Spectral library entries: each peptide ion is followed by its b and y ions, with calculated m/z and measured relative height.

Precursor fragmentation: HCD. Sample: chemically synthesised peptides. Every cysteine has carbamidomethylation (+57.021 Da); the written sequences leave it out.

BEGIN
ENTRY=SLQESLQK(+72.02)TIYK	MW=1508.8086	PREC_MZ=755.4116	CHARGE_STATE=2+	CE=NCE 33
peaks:
147.113,48 = y1
201.123,89 = b2
310.176,79 = y2
329.182,52 = b3
423.260,28 = y3
458.225,23 = b4
524.308,59 = y4
545.257,6 = b5
655.354,8 = y10(2+)
724.424,73 = y5
852.483,62 = y6
965.567,37 = y7
1052.599,100 = y8
1181.641,79 = y9
1309.700,41 = y10
END

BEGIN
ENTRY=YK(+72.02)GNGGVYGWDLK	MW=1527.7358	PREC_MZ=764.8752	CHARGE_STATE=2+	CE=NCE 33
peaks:
147.113,18 = y1
260.197,30 = y2
325.151,1 = b6(2+)
364.187,38 = b2
375.224,20 = y3
391.198,2 = y6(2+)
421.208,18 = b3
561.303,14 = y4
592.273,2 = b5
618.325,40 = y5
635.280,3 = b11(2+)
748.362,2 = b7
781.388,46 = y6
880.456,9 = y7
937.478,14 = y8
968.447,1 = b9
994.499,30 = y9
1108.542,16 = y10
1165.564,100 = y11
1365.680,5 = y12
END

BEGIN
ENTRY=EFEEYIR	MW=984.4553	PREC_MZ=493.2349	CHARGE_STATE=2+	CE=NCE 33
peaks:
175.119,100 = y1
277.118,7 = b2
288.203,49 = y2
451.266,72 = y3
580.309,70 = y4
709.352,89 = y5
856.420,8 = y6
END

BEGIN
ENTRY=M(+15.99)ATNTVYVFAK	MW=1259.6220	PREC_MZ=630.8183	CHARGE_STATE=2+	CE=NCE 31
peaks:
147.113,100 = y1
218.150,36 = y2
219.080,73 = b2
320.127,10 = b3
365.218,47 = y3
414.237,4 = y7(2+)
434.170,2 = b4
464.287,15 = y4
535.218,4 = b5
627.350,37 = y5
726.419,32 = y6
827.466,15 = y7
941.509,29 = y8
1042.557,24 = y9
1043.487,2 = b9
1113.594,8 = y10
END

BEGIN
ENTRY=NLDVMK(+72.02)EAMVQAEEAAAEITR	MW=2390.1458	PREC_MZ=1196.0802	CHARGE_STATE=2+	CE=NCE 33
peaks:
175.119,25 = y1
228.134,80 = b2
276.167,14 = y2
343.161,87 = b3
389.251,23 = y3
442.230,48 = b4
518.293,17 = y4
573.270,14 = b5
589.330,23 = y5
660.367,24 = y6
731.405,35 = y7
773.386,12 = b6
860.447,27 = y8
902.429,10 = b7
973.466,23 = b8
989.490,34 = y9
1060.527,66 = y10
1104.506,8 = b9
1188.585,100 = y11
1287.654,96 = y12
1418.694,69 = y13
1489.732,95 = y14
1618.774,66 = y15
1818.890,29 = y16
1949.931,15 = y17
END

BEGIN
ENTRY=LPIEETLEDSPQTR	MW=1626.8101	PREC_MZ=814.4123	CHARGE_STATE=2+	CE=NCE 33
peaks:
175.119,16 = y1
211.144,82 = b2
276.167,5 = y2
324.228,13 = b3
404.225,1 = y3
453.271,24 = b4
501.278,27 = y4
523.759,1 = y9(2+)
582.313,15 = b5
588.310,100 = y5
683.361,11 = b6
703.337,38 = y6
757.870,20 = y13(2+)
796.445,2 = b7
832.380,58 = y7
925.488,2 = b8
945.464,45 = y8
1040.515,3 = b9
1046.511,66 = y9
1127.547,2 = b10
1175.554,60 = y10
1304.596,85 = y11
1417.681,42 = y12
1514.733,6 = y13
END

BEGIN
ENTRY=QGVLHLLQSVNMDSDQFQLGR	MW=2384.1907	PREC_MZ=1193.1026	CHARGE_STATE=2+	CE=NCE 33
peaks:
175.119,52 = y1
232.140,20 = y2
345.224,25 = y3
473.283,13 = y4
620.352,10 = y5
748.410,100 = y6
761.467,16 = b7
863.437,11 = y7
950.469,71 = y8
1065.496,23 = y9
END

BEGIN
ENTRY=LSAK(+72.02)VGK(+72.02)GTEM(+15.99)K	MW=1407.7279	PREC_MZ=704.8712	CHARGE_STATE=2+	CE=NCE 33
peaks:
147.113,5 = y1
272.160,3 = b3
472.277,22 = b4
571.345,10 = b5
838.398,92 = y7
937.466,100 = y8
986.552,27 = b9
END

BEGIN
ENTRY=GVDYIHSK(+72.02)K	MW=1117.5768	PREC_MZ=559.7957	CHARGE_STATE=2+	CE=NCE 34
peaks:
147.113,26 = y1
157.097,47 = b2
272.124,62 = b3
286.164,13 = y4(2+)
342.706,9 = y5(2+)
347.229,27 = y2
424.237,13 = y6(2+)
434.261,55 = y3
435.187,9 = b4
481.751,26 = y7(2+)
531.285,5 = y8(2+)
548.271,3 = b5
571.320,100 = y4
684.404,39 = y5
685.330,4 = b6
847.467,33 = y6
962.494,83 = y7
END

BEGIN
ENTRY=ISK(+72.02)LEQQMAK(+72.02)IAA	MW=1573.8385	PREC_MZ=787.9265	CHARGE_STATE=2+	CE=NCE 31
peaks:
161.092,80 = y2
201.123,55 = b2
274.176,65 = y3
401.239,59 = b3
474.292,41 = y4
514.324,36 = b4
515.766,6 = b8(2+)
545.329,3 = y5
551.284,6 = b9(2+)
651.342,33 = b10(2+)
676.370,12 = y6
707.884,17 = b11(2+)
743.403,34 = b12(2+)
771.425,63 = b6
804.428,7 = y7
899.483,39 = b7
1030.524,43 = b8
1061.530,2 = y9
1101.561,100 = b9
1174.614,6 = y10
1301.677,23 = b10
1374.730,6 = y11
END

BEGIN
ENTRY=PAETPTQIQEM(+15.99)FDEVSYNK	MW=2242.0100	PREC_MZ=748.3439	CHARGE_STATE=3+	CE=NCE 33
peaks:
147.113,54 = y1
169.097,26 = b2
261.156,41 = y2
298.140,40 = b3
399.187,82 = b4
424.219,27 = y3
511.251,100 = y4
610.320,30 = y5
725.346,60 = b7
739.362,38 = y6
838.430,17 = b8
854.389,32 = y7
966.489,17 = b9
1001.457,46 = y8
1148.493,13 = y9
1277.535,14 = y10
1405.594,15 = y11
END

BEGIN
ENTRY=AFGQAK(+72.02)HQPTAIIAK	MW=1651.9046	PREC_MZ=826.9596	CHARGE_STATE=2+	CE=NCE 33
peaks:
147.113,49 = y1
218.150,86 = y2
219.113,37 = b2
276.134,8 = b3
331.234,60 = y3
404.193,15 = b4
444.318,14 = y4
470.735,7 = b8(2+)
475.230,16 = b5
489.790,5 = y9(2+)
515.355,12 = y5
569.786,32 = b10(2+)
589.848,5 = y10(2+)
605.304,34 = b11(2+)
625.367,6 = y11(2+)
661.846,9 = b12(2+)
675.346,15 = b6
713.456,72 = y7
717.907,24 = y13(2+)
812.405,48 = b7
841.514,14 = y8
940.464,100 = b8
978.573,47 = y9
1138.564,9 = b10
1178.689,22 = y10
1209.601,58 = b11
1249.726,18 = y11
1322.685,62 = b12
1434.806,3 = y13
1435.769,22 = b13
1506.806,9 = b14
END